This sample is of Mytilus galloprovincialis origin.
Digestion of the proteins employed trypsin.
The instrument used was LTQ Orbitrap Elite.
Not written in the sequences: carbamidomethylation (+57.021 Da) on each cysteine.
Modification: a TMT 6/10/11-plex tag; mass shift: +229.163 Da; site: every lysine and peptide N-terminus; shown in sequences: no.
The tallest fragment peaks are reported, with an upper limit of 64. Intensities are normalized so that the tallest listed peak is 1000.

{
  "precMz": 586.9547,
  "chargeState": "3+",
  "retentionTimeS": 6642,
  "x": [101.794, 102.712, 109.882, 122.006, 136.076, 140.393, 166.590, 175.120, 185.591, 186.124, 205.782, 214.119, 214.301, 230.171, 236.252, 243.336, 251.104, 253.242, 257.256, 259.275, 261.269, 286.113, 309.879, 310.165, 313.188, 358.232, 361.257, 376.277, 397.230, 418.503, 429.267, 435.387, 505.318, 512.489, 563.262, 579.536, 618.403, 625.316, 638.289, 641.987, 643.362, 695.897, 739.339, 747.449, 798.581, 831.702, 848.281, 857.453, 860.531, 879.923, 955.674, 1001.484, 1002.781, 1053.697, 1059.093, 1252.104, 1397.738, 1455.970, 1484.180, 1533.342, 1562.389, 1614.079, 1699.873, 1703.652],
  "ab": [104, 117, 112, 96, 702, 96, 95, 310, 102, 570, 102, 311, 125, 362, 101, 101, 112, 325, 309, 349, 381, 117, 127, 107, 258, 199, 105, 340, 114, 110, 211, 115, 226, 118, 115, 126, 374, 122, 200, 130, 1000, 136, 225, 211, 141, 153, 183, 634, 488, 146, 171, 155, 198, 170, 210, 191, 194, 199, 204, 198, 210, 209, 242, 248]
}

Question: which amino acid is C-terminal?
R, that is, arginine.

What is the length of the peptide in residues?
The peptide has 14 residues.

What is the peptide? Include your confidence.
QAVDVDYTGSGFDR
Reliability: 0.99

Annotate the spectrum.
175.120 y1 +R, 638.289 y6, 739.339 y7 +T, 358.232 b1 +Q, 429.267 b2 +A, 643.362 b4 +VD, 857.453 b6 +VD, 563.262 y5-H2O, 136.076 imm(Y), 230.171 intact tag

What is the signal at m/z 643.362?
The ion at m/z 643.362 is b4, corresponding to the first 4 residues (QAVD), charge 1+.